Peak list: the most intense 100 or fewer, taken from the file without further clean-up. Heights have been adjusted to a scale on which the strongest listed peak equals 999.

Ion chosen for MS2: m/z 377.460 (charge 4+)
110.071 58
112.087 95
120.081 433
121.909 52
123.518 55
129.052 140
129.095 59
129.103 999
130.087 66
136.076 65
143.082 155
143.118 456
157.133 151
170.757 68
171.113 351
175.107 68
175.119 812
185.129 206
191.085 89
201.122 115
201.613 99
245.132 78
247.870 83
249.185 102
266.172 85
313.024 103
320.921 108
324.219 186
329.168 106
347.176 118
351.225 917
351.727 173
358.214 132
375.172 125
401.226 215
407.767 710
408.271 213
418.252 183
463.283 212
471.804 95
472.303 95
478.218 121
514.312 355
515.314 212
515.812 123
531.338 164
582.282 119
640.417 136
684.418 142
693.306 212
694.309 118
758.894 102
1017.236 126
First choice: MKSMSQLAVLSRR
Match confidence: 99%
PTMs: none; Elemental formula: C62H115N21O18S2; Intensity explained: 61%; Backbone bonds with an ion: 7 of 12; Organism: Homo sapiens
Explained peaks:
m/z 175.119: y1+
m/z 418.252: y3+
m/z 531.338: y4+
m/z 266.172: y4++
m/z 351.225: y6++
m/z 407.767: y7++
m/z 347.176: b3+
m/z 478.218: b4+
m/z 693.306: b6+
m/z 401.226: y3-NH3+
m/z 514.312: y4-NH3+
m/z 684.418: y6-NH3+
m/z 463.283: y8-NH3++
m/z 329.168: b3-H2O+
m/z 143.118: internal AV-CO
m/z 157.133: internal LA-CO
m/z 171.113: internal AV
m/z 185.129: internal LA
m/z 201.122: internal LS
m/z 112.087: imm. R-NH3
m/z 351.727: y6++ 13C
m/z 408.271: y7++ 13C
m/z 515.314: y4-NH3+ 13C
m/z 694.309: b6+ 13C

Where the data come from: The sample was sourced from Homo sapiens. Protein cleavage by trypsin. Fragmentation: HCD.